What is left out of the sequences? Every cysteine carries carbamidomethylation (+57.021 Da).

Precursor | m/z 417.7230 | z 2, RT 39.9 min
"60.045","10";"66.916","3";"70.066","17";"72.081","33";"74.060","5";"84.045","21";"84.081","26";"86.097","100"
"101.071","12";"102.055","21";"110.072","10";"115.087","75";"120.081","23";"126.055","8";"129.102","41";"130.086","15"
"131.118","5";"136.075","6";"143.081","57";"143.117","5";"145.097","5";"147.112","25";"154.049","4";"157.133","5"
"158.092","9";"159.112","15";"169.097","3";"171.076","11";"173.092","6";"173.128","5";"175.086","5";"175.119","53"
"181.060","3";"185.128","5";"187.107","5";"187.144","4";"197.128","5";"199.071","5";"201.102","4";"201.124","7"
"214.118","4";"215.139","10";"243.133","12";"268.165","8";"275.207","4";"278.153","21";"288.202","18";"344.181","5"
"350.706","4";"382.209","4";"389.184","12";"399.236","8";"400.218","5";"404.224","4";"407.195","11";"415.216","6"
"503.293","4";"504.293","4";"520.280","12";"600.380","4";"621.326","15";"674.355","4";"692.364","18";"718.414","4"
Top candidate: AAATIEMK
Confidence in the match: 99%
PTMs: none
Chemical formula: C35H63N9O12S
Monoisotopic mass: 833.4317 Da
Mass error: -0.3 ppm
Explained intensity: 61%
Backbone bonds with an ion: 6 of 7
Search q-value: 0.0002
Protein: Peptidylprolyl isomerase domain and WD repeat-containing protein 1 (Ppwd1, Q8CEC6)
Position in protein: 415-422
Organism: Mus musculus
Observed mass: 833.431 Da
Residues whose order the peaks leave open: none
Fragment matches: 86.097 L/I immonium, 115.087 a2+, 143.081 b2+, 129.102 y1-H2O+, 84.081 K-NH3 immonium, 147.112 y1+, 278.153 y2+, 84.045 E-H2O immonium, 102.055 E immonium, 692.364 y6+, 621.326 y5+, 130.086 y1-NH3+, 389.184 y3-H2O+, 243.133 internal-IE, 520.280 y4+, 407.195 y3+, 215.139 internal-TI, 415.216 internal-ATIE, 173.092 internal-AT, 344.181 internal-TIE, 145.097 internal-AT-CO, 197.128 internal-TI-H2O, 74.060 T immonium, 674.355 y6-H2O+, 214.118 b3+, 187.144 internal-TI-CO

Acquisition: The sample material stems from Mus musculus. The sample: strain: Pkd1 flox/flox; Pax8rtTA; TetOCre; material: primary kidney cell culture; extract: anti-Anks3 immunoprecipitate, 75 kDa gel band. Proteins were subjected to digestion with trypsin. Instrument of acquisition: Q Exactive Plus.